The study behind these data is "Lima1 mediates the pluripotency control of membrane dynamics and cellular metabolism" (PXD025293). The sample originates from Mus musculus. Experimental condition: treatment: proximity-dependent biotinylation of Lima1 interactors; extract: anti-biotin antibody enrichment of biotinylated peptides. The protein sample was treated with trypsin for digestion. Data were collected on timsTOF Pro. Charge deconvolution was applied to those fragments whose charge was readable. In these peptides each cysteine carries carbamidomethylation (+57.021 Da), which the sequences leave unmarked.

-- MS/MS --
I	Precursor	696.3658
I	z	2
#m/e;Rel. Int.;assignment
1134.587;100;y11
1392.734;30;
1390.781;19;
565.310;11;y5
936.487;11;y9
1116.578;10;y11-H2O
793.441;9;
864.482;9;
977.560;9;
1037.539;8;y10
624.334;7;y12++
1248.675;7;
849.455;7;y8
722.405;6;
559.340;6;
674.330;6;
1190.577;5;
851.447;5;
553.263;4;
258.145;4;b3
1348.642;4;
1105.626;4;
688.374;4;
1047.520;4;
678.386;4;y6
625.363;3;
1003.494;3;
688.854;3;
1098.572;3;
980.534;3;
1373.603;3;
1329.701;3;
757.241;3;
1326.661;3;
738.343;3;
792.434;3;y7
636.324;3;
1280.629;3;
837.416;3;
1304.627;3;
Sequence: GSLPTSGNISGFVR [confident]
Modified residues: none | Molecular formula: C60H98N18O20 | Mass error: -2.5 ppm | Bond coverage: 8 of 13 | Species: Mus musculus | Precursor neutral mass: 1390.717 Da